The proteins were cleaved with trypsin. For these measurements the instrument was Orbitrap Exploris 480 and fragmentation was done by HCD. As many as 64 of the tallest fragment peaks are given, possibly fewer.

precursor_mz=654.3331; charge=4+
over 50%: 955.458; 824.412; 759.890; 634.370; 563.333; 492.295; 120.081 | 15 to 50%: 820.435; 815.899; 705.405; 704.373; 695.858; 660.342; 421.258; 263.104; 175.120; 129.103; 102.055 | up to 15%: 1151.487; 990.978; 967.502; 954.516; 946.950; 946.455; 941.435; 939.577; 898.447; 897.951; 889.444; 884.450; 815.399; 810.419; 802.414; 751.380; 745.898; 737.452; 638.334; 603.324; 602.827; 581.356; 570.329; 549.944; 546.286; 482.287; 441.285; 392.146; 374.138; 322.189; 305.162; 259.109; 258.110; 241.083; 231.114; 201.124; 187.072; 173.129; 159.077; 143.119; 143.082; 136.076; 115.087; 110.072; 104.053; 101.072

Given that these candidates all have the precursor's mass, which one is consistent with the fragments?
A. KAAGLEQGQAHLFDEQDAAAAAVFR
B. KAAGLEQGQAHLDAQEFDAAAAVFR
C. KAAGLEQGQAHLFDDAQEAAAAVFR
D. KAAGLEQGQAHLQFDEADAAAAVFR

KAAGLEQGQAHLDAQEFDAAAAVFR, option B.

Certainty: high
Assignments: 101.072: imm Q | 102.055: imm E | 110.072: imm H | 115.087: AA-CO internal | 120.081: imm F | 143.082: AA internal | 159.077: DA-CO internal | 175.120: y(1) | 187.072: DA internal | 258.110: EQ internal | 263.104: FD internal | 305.162: y(2)-NH3 | 322.189: y(2) | 374.138: EFD-H2O internal | 392.146: EFD internal | 421.258: y(3) | 441.285: b(5) | 492.295: y(4) | 546.286: b(11)++ | 549.944: b(16)+++ | 563.333: y(5) | 570.329: b(6) | 602.827: b(12)++ | 603.324: b(12)++ 13C | 634.370: y(6) | 660.342: b(13)++ | 695.858: b(14)++ | 705.405: y(7) | 751.380: b(15)-NH3++ | 759.890: b(15)++ | 815.399: b(16)-H2O++ | 815.899: b(16)-NH3++ | 820.435: y(8) | 824.412: b(16)++ | 897.951: b(17)++ | 898.447: b(17)++ 13C | 946.455: b(18)-H2O++ | 946.950: b(18)-NH3++ | 955.458: b(18)++ | 967.502: y(9) | 990.978: b(19)++